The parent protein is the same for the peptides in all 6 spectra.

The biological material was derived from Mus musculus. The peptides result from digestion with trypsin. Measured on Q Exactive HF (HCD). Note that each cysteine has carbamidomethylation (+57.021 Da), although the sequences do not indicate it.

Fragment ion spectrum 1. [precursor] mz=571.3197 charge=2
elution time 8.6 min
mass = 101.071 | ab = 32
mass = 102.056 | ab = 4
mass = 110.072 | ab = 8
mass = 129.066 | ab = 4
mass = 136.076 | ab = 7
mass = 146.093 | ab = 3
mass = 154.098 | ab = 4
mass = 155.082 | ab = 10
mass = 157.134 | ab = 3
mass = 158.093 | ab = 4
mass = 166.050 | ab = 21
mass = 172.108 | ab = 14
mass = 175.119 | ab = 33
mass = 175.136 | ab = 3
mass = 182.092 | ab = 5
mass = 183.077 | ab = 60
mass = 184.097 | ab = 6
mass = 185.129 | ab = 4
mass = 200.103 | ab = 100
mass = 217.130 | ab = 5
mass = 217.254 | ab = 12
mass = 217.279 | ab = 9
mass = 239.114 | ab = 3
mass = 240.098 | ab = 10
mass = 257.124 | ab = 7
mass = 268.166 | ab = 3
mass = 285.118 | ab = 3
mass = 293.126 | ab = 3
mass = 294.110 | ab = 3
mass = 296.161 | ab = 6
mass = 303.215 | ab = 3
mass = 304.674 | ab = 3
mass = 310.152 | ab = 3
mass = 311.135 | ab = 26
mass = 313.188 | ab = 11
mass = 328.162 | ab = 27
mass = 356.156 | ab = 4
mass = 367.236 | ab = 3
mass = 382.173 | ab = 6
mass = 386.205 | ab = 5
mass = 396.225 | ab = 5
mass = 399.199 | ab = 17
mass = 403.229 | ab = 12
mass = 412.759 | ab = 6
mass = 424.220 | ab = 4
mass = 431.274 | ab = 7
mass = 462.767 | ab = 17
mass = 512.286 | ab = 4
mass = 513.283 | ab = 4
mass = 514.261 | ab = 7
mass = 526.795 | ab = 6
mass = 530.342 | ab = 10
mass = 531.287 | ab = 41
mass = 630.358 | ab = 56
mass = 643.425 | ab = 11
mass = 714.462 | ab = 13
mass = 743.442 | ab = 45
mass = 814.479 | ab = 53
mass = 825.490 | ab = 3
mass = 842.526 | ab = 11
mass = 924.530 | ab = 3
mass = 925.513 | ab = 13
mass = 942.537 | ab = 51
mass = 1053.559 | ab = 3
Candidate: AQQALVQK(+100.02)R
P(correct): 99%
Matched peaks: 200.10 [b2], 183.08 [b2-NH3], 630.36 [y4], 814.48 [y6], 942.54 [y7], 743.44 [y5], 531.29 [y3], 175.12 [y1], 101.07 [Imm-Q], 328.16 [b3], 311.14 [b3-NH3], 399.20 [b4], 172.11 [a2], 925.51 [y7-NH3], 403.23 [y2], 313.19 [QAL internal], 257.12 [QQ internal], 514.26 [y3-NH3], 382.17 [b4-NH3], 182.09 [b2-H2O], 386.21 [y2-NH3], 512.29 [b5], 158.09 [y1-NH3], 185.13 [AL internal], 310.15 [b3-H2O], 157.13 [AL-CO internal]

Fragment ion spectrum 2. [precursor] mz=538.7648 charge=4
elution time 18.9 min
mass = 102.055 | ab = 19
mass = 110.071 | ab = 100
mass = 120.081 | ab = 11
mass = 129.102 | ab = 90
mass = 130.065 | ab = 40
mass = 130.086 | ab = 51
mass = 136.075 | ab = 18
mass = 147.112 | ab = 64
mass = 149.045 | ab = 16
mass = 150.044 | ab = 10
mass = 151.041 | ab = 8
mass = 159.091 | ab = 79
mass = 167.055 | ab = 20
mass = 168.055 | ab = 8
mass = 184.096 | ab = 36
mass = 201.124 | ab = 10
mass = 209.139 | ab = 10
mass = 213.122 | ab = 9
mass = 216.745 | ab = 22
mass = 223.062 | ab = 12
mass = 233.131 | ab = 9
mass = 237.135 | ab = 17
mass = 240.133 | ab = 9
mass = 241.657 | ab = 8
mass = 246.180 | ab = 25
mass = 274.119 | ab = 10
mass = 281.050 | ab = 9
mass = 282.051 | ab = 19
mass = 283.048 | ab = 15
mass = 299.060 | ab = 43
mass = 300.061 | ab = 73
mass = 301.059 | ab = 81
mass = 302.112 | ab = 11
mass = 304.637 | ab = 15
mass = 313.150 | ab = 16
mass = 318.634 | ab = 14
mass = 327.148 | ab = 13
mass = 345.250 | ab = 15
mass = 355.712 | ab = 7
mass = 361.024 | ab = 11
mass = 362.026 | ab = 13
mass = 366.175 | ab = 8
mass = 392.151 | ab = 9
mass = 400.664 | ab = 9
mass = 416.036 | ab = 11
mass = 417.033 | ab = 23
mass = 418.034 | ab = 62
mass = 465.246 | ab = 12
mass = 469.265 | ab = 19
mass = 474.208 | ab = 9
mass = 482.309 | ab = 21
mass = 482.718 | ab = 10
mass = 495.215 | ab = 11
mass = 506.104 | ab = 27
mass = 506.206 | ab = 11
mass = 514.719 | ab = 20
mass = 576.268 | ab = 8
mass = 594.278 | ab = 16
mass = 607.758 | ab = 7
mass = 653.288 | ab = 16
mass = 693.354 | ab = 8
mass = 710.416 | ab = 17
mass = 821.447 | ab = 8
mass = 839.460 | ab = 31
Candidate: KEEEHM(+15.99)IDWVEK(+100.02)HVVK
P(correct): 99%
Matched peaks: 110.07 [Imm-H], 129.10 [y1-H2O], 159.09 [Imm-W], 147.11 [y1], 130.09 [y1-NH3], 839.46 [y6], 246.18 [y2], 482.31 [y4], 514.72 [b8^2], 102.06 [Imm-E], 710.42 [y5], 653.29 [b5], 345.25 [y3], 318.63 [b5-NH3^2], 327.15 [b5^2], 465.25 [K(+100.02)HV internal], 495.22 [EK(+100.02)H internal], 506.21 [b8-NH3^2], 400.66 [b6^2], 240.13 [b2-H2O], 392.15 [b6-NH3^2], 241.66 [y4^2], 821.45 [y6-H2O], 607.76 [b9^2], 355.71 [y5^2]

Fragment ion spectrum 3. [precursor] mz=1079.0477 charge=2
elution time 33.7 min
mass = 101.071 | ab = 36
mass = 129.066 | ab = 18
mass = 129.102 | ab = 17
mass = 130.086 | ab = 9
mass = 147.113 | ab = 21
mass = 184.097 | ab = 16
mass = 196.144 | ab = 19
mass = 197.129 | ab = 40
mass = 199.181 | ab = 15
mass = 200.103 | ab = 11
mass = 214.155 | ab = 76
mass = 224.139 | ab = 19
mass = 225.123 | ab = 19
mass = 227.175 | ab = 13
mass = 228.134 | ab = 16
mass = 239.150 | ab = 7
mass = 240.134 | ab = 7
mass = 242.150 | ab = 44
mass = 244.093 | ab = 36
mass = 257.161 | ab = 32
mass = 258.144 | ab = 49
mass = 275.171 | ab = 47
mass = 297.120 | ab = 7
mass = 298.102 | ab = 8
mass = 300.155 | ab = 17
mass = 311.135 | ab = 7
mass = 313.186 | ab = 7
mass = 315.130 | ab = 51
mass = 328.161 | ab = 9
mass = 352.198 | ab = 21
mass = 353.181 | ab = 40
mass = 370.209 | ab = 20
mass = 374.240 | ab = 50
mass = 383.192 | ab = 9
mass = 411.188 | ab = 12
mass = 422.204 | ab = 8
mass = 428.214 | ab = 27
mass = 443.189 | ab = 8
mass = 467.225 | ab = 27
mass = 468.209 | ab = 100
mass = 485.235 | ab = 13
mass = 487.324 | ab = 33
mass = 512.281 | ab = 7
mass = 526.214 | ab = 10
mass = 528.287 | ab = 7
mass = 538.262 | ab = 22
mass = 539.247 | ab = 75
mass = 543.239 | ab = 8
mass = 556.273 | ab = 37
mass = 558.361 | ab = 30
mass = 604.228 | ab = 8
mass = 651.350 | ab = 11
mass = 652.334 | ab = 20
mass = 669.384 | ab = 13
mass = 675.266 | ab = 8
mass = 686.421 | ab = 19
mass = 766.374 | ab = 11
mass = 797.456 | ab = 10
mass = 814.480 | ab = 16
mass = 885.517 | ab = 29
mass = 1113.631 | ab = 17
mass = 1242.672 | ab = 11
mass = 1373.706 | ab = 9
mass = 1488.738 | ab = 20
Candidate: QIQDAIDMEK(+100.02)AQQALVQK
P(correct): 99%
Matched peaks: 468.21 [b4-NH3], 214.16 [a2], 539.25 [b5-NH3], 315.13 [QDA internal], 374.24 [y3], 258.14 [y2-NH3], 275.17 [y2], 242.15 [b2], 353.18 [b3-NH3], 556.27 [b5], 101.07 [a1], 244.09 [QD internal], 487.32 [y4], 257.16 [y2-H2O], 558.36 [y5], 885.52 [y8], 467.23 [b4-H2O], 428.21 [K(+100.02)AQ internal], 538.26 [b5-H2O], 352.20 [b3-H2O], 147.11 [y1], 370.21 [b3], 652.33 [b6-NH3], 1488.74 [y12], 224.14 [b2-H2O], 225.12 [b2-NH3], 686.42 [y6], 1113.63 [y9], 300.16 [K(+100.02)A internal], 129.10 [y1-H2O], 814.48 [y7], 228.13 [VQ internal], 485.24 [b4], 1242.67 [y10], 766.37 [b7-H2O], 651.35 [b6-H2O], 200.10 [AQ internal], 797.46 [y7-NH3], 1373.71 [y11], 328.16 [AQQ internal], 130.09 [y1-NH3], 604.23 [DMEK(+100.02) internal], 313.19 [QAL internal]

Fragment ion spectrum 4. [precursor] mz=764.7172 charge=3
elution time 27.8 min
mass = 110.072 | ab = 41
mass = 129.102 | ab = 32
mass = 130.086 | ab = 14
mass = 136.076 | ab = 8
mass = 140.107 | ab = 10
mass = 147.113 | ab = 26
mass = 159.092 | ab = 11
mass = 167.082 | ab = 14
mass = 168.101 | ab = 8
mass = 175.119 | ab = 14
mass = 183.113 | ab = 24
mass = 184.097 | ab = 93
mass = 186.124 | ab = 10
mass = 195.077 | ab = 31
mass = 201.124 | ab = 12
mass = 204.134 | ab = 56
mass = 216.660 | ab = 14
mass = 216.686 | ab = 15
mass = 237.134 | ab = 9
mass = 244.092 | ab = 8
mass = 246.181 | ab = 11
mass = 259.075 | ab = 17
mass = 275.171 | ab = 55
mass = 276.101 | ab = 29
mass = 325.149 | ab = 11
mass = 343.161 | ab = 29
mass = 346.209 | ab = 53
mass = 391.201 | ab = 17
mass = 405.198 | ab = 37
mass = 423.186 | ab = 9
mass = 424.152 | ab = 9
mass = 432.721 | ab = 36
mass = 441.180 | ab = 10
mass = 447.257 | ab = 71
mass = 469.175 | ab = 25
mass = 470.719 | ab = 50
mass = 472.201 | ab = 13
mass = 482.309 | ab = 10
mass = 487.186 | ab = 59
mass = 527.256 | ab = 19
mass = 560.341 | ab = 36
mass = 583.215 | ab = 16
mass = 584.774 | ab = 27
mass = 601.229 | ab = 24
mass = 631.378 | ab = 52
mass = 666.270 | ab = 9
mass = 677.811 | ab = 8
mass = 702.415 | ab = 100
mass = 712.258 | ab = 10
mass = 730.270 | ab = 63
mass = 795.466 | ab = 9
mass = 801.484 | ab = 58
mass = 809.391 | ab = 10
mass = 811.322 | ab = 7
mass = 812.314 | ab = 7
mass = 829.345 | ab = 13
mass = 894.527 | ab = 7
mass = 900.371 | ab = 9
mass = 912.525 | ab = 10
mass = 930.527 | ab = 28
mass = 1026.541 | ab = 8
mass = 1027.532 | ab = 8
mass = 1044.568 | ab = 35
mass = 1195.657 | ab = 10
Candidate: RKEEEHMIDWVEK(+100.02)HVVK
P(correct): 99%
Matched peaks: 470.72 [b7^2], 110.07 [Imm-H], 405.20 [b6^2], 129.10 [y1-H2O], 584.77 [b9^2], 147.11 [y1], 527.26 [b8^2], 130.09 [y1-NH3], 159.09 [Imm-W], 246.18 [y2], 809.39 [b6], 482.31 [y4], 677.81 [b10^2]

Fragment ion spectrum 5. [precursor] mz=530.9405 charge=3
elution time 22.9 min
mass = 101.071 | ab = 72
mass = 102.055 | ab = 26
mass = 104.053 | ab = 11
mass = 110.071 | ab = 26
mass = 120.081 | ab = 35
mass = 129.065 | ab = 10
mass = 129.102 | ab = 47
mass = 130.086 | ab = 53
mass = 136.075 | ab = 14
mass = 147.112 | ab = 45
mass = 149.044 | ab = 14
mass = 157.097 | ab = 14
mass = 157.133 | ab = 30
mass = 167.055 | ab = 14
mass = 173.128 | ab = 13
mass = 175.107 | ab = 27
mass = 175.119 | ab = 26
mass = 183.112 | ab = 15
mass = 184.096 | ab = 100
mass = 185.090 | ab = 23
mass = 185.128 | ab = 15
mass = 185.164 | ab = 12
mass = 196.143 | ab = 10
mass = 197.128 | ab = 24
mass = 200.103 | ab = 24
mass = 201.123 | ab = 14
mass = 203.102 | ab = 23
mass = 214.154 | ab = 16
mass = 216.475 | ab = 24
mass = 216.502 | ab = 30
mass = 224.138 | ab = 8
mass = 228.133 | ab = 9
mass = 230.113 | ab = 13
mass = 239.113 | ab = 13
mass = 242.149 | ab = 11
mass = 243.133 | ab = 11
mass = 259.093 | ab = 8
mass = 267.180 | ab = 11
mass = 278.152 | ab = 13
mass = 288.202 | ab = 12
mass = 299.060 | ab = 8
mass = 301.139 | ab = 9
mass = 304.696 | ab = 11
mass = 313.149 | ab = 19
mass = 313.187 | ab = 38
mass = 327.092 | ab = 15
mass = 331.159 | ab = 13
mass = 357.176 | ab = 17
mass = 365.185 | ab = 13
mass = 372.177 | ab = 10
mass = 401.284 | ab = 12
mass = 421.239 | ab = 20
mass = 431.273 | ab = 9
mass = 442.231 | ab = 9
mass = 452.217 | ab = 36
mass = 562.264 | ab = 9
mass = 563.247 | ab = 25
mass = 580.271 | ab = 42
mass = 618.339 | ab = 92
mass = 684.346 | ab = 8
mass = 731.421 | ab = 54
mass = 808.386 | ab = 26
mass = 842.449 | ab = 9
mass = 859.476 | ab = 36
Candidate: IAQLEEVK(+100.02)QSSMK
P(correct): 99%
Matched peaks: 101.07 [Imm-Q], 130.09 [y1-NH3], 129.10 [y1-H2O], 147.11 [y1], 580.27 [y5], 313.19 [b3], 452.22 [y4], 157.13 [a2], 808.39 [y6], 102.06 [Imm-E], 563.25 [y5-NH3], 185.13 [b2], 365.19 [y3], 278.15 [y2], 104.05 [Imm-M], 372.18 [LEE internal], 442.23 [AQLE internal], 562.26 [y5-H2O]

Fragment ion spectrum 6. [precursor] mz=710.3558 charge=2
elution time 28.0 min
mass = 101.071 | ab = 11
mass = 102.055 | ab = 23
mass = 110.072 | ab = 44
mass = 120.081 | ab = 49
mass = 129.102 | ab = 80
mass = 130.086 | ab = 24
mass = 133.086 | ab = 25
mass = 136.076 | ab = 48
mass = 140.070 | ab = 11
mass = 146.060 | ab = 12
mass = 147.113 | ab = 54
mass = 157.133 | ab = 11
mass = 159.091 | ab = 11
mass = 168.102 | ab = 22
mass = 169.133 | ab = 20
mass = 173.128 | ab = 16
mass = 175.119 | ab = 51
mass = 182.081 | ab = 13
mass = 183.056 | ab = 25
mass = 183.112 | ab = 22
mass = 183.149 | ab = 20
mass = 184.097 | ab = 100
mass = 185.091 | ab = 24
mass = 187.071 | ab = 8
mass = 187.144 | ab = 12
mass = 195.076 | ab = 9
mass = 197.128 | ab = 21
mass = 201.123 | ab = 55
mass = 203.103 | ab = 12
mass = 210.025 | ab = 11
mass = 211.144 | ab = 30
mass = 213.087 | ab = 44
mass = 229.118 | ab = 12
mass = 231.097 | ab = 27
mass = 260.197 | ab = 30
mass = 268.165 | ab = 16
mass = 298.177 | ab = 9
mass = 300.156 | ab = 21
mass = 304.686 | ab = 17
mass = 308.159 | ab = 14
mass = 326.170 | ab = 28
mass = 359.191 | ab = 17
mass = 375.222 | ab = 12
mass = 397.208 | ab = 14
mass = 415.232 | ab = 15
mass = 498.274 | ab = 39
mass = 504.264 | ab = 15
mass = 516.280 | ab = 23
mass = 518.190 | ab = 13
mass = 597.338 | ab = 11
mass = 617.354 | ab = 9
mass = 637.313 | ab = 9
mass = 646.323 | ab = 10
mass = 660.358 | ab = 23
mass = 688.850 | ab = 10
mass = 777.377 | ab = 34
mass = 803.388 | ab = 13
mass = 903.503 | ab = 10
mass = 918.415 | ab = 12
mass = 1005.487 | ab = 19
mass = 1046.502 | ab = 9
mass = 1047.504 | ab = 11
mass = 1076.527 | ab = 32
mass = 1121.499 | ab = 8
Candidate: ETIAK(+100.02)CIEDLK
P(correct): 99%
Matched peaks: 129.10 [y1-H2O], 147.11 [y1], 213.09 [b2-H2O], 777.38 [y6], 1076.53 [y8], 260.20 [y2], 326.17 [b3-H2O], 231.10 [b2], 130.09 [y1-NH3], 102.06 [a1], 1005.49 [y7], 504.26 [y4], 397.21 [b4-H2O], 518.19 [CIED internal], 203.10 [a2], 375.22 [y3], 617.35 [y5], 637.31 [b10^2]

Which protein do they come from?
ATP synthase peripheral stalk subunit b, mitochondrial (Atp5pb, Q9CQQ7).

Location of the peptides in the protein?
IAQLEEVKQSSMK (132-144), QIQDAIDMEKAQQALVQK (145-162), AQQALVQKR (155-163), RKEEEHMIDWVEKHVVK (209-225), KEEEHMIDWVEKHVVK (210-225), ETIAKCIEDLK (234-244).

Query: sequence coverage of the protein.
60 of 256 residues (23%).